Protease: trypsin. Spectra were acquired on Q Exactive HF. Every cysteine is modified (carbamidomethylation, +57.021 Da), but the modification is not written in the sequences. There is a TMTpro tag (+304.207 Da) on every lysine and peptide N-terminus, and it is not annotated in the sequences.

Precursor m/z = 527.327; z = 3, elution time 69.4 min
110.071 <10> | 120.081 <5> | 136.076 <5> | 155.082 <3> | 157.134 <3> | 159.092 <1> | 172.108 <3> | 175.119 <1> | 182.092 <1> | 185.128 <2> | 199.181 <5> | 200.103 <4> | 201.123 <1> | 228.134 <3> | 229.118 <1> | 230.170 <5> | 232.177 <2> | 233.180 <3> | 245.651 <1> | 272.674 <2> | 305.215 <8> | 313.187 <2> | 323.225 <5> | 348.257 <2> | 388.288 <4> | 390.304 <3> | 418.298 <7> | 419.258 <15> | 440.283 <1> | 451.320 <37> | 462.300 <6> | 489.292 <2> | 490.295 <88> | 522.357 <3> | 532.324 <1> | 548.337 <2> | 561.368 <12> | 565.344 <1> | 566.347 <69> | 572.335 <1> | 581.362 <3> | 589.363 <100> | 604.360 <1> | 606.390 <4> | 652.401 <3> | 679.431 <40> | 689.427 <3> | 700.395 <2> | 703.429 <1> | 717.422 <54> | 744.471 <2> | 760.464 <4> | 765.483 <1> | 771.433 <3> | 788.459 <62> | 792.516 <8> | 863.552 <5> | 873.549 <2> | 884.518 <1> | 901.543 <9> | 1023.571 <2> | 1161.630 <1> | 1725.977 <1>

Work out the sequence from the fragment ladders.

Precursor: m/z 527.327; charge: 3+; neutral mass: 1578.959 Da.

Start at 19.018 (water plus a proton) and follow the y series from the C-terminus:
y1 451.320: +432.302 = K(+304.21)
y2 566.347: +115.027 = D
y3 679.431: +113.084 = L/I
y4 792.516: +113.085 = L/I
y5 863.552: +71.036 = A
Last y -> MH+ (whole peptide): 716.41 = a gap that this step does not resolve

Starting from a proton (1.007), the b series reads from the N-terminus:
b1 419.258: +418.251 = N with the terminal +304.21
b2 490.295: +71.037 = A
b3 589.363: +99.068 = V
b4 717.422: +128.059 = Q
b5 788.459: +71.037 = A
b6 901.543: +113.084 = L/I
Delta (MH+ - H2O - last b): 660.41 = a gap that this step does not resolve

We match the spectrum to NAVQALIDK, calculated mass 1578.959 Da. These steps cannot tell L from I.

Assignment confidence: secure
Labelled peaks: 157.13 is internal-AL-CO, 172.11 is internal-QA-CO, 185.13 is internal-AL, 200.10 is internal-QA, 201.12 is internal-ID-CO, 228.13 is internal-VQ, 229.12 is internal-ID, 305.22 is tag ion, 313.19 is internal-QAL, 419.26 is b1, 451.32 is y1, 462.30 is a2, 490.30 is b2, 548.34 is y2-H2O, 561.37 is a3, 566.35 is y2, 572.34 is b3-NH3, 581.36 is y8^2, 589.36 is b3, 679.43 is y3, 689.43 is a4, 700.40 is b4-NH3, 717.42 is b4, 760.46 is a5, 771.43 is b5-NH3, 788.46 is b5, 792.52 is y4, 863.55 is y5, 873.55 is a6, 884.52 is b6-NH3, 901.54 is b6